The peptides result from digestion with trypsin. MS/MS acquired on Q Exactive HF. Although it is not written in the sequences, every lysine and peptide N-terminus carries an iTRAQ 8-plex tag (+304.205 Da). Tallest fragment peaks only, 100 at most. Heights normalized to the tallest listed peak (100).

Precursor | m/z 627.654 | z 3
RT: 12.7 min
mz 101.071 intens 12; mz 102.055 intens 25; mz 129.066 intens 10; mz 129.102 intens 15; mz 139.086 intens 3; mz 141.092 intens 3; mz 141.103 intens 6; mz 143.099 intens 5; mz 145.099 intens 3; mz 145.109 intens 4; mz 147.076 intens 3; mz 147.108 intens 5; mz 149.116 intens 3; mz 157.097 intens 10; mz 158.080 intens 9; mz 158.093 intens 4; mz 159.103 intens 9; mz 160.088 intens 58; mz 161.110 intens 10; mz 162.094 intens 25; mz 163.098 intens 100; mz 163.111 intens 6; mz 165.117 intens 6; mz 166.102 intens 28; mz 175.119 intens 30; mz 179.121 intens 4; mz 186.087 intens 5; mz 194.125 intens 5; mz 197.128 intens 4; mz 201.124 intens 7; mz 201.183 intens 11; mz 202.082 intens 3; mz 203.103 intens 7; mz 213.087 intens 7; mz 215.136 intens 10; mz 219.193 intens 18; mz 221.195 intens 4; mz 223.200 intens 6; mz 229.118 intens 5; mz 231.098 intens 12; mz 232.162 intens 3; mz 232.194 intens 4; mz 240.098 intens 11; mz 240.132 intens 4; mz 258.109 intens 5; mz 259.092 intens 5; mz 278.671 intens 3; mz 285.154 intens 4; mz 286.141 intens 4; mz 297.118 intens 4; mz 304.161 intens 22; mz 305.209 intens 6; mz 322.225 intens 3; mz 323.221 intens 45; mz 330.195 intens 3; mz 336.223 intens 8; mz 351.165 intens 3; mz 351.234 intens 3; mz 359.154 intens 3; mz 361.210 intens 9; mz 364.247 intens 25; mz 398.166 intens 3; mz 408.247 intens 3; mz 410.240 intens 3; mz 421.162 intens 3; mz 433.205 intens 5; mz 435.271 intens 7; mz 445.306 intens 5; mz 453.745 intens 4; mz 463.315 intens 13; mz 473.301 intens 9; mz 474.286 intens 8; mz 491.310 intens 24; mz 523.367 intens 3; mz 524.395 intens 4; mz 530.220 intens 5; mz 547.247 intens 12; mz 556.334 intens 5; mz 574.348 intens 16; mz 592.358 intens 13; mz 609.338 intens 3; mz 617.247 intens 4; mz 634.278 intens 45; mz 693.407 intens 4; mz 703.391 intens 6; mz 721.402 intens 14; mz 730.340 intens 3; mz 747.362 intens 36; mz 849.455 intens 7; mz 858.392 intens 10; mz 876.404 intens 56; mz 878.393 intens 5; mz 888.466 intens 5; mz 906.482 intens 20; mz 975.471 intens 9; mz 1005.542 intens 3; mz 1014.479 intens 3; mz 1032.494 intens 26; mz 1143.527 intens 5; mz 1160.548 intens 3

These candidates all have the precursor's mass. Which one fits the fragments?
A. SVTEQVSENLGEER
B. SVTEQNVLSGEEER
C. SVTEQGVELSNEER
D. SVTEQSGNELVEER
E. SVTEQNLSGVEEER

SVTEQGVELSNEER (C). Matched b and y ions per candidate: 9 for A, 9 for B, 16 for C, 9 for D and 9 for E.

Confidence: very high
Assignments: 175.119 = y1; 304.161 = y2; 433.205 = y3; 547.247 = y4; 634.278 = y5; 747.362 = y6; 876.404 = y7; 975.471 = y8; 1032.494 = y9; 1160.548 = y10; 491.310 = b2; 592.358 = b3; 721.402 = b4; 849.455 = b5; 906.482 = b6; 1005.542 = b7; 158.093 = y1-NH3; 530.220 = y4-NH3; 617.247 = y5-NH3; 730.340 = y6-NH3; 858.392 = y7-H2O; 1014.479 = y9-H2O; 1143.527 = y10-NH3; 473.301 = b2-H2O; 574.348 = b3-H2O; 703.391 = b4-H2O; 888.466 = b6-H2O; 364.247 = a1; 463.315 = a2; 693.407 = a4; 285.154 = int QGV; 286.141 = int GVE; 359.154 = int TEQ; 101.071 = imm. Q; 102.055 = imm. E; 305.209 = whole tag